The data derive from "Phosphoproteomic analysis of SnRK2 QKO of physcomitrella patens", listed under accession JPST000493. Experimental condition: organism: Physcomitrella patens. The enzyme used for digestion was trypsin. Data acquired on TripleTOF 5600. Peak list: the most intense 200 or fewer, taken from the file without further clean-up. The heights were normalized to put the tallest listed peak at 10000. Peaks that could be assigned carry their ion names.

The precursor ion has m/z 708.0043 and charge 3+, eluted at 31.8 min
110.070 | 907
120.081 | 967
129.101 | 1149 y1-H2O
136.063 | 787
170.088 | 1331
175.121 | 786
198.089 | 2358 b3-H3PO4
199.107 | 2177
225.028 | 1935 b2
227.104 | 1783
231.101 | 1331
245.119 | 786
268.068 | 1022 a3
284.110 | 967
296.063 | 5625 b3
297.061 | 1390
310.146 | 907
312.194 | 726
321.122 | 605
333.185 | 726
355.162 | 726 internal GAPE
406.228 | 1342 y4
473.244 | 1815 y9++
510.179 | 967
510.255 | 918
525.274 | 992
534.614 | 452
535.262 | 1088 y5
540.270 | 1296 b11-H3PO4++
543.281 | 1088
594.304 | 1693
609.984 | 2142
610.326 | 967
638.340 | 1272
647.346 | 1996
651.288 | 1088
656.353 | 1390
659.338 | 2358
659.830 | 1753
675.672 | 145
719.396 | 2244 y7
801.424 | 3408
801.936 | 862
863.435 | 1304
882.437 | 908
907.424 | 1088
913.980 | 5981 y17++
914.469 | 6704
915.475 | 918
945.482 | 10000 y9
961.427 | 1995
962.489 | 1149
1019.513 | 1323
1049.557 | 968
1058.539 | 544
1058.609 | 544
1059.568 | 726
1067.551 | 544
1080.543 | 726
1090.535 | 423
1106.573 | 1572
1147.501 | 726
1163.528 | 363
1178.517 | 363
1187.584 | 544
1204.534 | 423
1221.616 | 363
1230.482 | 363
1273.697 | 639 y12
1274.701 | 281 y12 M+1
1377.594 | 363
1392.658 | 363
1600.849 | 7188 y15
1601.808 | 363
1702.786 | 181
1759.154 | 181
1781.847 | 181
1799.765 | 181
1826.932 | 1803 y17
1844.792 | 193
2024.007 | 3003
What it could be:
#1 S[Phospho]GAPEPTESKLPELAETASK | 90%
Mods: phosphorylation on S1 | Explained intensity: 40% | Cleavages seen: 8 of 19 | Measured neutral mass: 2120.991 Da | Residues whose order the peaks leave open: S1-G2, P4-E5, P6-E8, S9-L11, P12-E13, L14-A15, T17-K20